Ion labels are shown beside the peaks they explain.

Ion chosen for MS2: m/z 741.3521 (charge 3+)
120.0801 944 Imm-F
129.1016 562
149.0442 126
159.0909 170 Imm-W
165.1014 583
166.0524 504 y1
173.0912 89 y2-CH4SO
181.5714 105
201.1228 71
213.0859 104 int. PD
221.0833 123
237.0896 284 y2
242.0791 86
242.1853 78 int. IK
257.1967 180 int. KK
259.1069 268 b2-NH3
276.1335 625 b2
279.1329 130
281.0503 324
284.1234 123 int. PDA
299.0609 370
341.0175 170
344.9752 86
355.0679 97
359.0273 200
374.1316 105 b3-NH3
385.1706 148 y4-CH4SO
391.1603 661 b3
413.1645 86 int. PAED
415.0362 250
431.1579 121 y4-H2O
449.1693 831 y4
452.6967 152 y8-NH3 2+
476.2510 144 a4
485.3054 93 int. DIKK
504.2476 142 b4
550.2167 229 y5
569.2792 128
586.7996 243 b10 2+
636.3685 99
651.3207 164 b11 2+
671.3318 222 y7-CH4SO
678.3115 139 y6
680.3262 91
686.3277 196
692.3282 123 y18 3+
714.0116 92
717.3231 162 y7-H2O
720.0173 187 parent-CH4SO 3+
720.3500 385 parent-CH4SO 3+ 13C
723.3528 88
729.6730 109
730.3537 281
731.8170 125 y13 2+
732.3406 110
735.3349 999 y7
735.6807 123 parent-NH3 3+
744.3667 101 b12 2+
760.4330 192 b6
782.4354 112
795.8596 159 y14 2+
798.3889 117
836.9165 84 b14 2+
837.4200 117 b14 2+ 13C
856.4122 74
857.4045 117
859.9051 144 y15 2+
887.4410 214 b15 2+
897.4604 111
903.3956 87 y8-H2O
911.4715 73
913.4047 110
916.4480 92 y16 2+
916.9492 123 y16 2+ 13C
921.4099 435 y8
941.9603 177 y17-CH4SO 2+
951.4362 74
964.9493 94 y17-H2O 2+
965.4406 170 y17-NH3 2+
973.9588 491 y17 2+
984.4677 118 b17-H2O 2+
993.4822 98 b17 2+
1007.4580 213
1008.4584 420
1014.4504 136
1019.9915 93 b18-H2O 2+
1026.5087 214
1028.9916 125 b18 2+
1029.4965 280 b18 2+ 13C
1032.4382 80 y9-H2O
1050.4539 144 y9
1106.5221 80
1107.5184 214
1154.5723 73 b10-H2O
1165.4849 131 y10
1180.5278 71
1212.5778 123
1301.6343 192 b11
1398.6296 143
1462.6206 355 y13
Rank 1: FQDIKKPAEDEWGKTPDAM(ox) (0.99)
PTMs: oxidation on M19
Molecular formula: C98H148N24O33S
Precursor mass error: -0.7 ppm
Backbone bonds with an ion: 15 of 18
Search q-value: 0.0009
Source protein: Ferritin light chain (FTL, P02792)
Protein positions: 79-97
Cleavage: one end was not made by the enzyme
Order taken from the database: P7-E9, P16-D17

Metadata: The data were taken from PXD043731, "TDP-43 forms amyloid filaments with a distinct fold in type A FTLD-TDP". Sample from Homo sapiens. Proteins were proteolysed with chymotrypsin. Fragmentation by HCD; spectra measured on Orbitrap Eclipse.